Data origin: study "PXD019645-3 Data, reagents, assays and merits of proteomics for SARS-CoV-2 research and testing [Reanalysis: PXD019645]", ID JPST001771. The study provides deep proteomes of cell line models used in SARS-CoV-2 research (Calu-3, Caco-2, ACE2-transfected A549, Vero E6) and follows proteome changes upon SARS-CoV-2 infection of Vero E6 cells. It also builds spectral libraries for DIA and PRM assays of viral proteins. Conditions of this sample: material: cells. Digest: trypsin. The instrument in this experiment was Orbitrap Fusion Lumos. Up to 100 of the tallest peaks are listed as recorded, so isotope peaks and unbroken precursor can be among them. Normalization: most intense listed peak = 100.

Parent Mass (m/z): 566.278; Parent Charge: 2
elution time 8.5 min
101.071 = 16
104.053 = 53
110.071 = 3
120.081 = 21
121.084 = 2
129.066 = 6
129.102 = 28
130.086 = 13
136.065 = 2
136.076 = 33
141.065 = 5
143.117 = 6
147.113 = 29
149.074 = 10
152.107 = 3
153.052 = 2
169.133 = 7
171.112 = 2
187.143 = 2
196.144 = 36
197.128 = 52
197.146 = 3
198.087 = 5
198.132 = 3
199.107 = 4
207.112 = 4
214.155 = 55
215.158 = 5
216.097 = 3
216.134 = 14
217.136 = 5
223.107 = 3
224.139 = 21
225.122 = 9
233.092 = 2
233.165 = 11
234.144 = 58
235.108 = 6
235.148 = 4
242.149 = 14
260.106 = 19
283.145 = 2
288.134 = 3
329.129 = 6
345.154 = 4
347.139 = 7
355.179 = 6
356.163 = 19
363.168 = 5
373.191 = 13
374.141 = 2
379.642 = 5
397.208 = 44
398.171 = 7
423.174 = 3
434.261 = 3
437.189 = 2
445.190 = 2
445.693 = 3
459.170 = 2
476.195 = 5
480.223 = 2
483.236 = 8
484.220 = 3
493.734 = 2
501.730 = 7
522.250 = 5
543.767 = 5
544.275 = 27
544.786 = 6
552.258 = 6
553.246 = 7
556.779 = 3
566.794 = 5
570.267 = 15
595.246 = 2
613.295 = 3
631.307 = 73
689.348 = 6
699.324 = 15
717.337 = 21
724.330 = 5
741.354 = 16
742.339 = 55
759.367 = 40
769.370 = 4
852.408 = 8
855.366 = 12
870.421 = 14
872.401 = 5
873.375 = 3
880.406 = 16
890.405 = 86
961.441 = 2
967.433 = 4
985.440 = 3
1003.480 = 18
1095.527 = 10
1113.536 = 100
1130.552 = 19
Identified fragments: {"147.113": "y1", "234.144": "y2", "397.208": "y3", "544.275": "y4", "631.307": "y5", "759.367": "y6", "890.405": "y7", "1003.480": "y8", "242.149": "b2", "373.191": "b3", "985.440": "b8", "129.102": "y1-H2O", "130.086": "y1-NH3", "216.134": "y2-H2O", "613.295": "y5-H2O", "741.354": "y6-H2O", "742.339": "y6-NH3", "872.401": "y7-H2O", "873.375": "y7-NH3", "437.189": "y7-NH3 2+", "493.734": "y8-NH3 2+", "224.139": "b2-H2O", "225.122": "b2-NH3", "355.179": "b3-H2O", "356.163": "b3-NH3", "483.236": "b4-H2O", "484.220": "b4-NH3", "570.267": "b5-H2O", "717.337": "b6-H2O", "880.406": "b7-H2O", "967.433": "b8-H2O", "101.071": "a1", "214.155": "a2", "198.087": "internal QS-H2O", "207.112": "internal SF-CO", "216.097": "internal QS", "235.108": "internal SF", "260.106": "internal MQ", "329.129": "internal MQS-H2O", "345.154": "internal QSF-H2O", "347.139": "internal MQS", "363.168": "internal QSF", "398.171": "internal SFY", "104.053": "M immonium", "120.081": "F immonium", "136.076": "Y immonium", "121.084": "F immonium iso1", "215.158": "a2 iso1", "217.136": "y2-H2O iso1", "235.148": "y2 iso1"}
Likeliest peptide: QLMQSFYSK [almost certain, 99%]
Monoisotopic mass: 1130.5430 Da
Intensity explained: 68%
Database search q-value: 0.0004
Measured neutral mass: 1130.541 Da